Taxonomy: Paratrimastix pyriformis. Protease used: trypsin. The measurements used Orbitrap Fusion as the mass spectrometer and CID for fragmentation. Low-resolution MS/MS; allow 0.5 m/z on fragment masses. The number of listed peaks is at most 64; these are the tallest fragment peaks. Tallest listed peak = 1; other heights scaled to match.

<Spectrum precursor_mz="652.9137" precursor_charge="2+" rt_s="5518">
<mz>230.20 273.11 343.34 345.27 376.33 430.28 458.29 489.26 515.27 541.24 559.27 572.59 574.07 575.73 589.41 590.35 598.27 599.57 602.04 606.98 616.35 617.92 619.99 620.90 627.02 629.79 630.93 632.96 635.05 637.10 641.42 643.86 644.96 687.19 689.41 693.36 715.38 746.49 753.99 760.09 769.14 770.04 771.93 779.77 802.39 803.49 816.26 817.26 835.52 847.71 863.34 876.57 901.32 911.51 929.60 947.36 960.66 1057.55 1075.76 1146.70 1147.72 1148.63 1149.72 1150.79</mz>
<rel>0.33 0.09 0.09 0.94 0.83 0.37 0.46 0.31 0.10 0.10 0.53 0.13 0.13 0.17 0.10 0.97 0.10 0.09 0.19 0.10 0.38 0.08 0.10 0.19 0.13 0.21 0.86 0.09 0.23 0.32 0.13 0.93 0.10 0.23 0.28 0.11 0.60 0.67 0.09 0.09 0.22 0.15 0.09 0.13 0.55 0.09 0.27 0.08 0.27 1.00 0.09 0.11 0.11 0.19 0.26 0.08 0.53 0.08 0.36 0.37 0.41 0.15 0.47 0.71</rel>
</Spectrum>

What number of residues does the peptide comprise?
Residue count: 8.

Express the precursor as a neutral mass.
1303.813 Da, from (m/z − 1.00728) × 2.

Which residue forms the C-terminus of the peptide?
Lysine, K.

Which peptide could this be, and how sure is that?
[TMT6plex]-DITGVTIK[TMT6plex], probability 0.99

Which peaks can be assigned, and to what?
376.33 [y1], 489.26 [y2], 590.35 [y3], 689.41 [y4], 746.49 [y5], 847.71 [y6], 960.66 [y7], 345.27 [b1], 458.29 [b2], 559.27 [b3], 616.35 [b4], 715.38 [b5], 929.60 [b7], 541.24 [b3-H2O], 598.27 [b4-H2O], 911.51 [b7-H2O], 430.28 [a2], 643.86 [p-H2O^2+]